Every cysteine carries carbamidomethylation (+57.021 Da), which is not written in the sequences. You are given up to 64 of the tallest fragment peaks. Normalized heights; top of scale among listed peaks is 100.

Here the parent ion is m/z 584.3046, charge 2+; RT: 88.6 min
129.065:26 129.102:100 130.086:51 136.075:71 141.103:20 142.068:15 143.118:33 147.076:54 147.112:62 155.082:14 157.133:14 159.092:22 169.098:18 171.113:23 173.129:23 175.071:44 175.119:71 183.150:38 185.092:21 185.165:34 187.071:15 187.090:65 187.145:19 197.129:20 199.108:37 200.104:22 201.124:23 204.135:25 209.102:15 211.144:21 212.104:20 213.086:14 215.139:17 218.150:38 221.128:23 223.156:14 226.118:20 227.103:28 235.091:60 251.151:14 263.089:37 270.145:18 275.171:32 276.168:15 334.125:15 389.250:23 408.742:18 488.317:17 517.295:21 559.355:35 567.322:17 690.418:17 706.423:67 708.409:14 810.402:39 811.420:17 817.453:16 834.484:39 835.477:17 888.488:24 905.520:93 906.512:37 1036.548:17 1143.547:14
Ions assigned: y8 = 905.520, y1 = 175.119, y6 = 706.423, a2 = 235.091, y7 = 834.484, b2 = 263.089, y5 = 559.355, y8-NH3 = 888.488, y3 = 389.250, y7-H2O++ = 408.742, y4 = 488.317, y7-NH3 = 817.453, y2 = 276.168, b3 = 334.125
Best candidate: MMAQFAVLTR (very strong, 99%)
PTMs: none | Chemical formula: C51H86N14O13S2 | Precursor error: +0.5 ppm | Explained intensity: 27% | Protein's organism: Cupriavidus metallidurans

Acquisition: Taxon: Cupriavidus metallidurans CH34. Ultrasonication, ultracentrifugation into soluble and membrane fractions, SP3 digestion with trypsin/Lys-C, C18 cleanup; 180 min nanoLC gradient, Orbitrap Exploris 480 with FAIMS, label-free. The sample: medium: Tris-buffered mineral salt medium with sodium gluconate. enzyme=trypsin. MS instrument: Orbitrap Exploris 480 | fragmentation: HCD.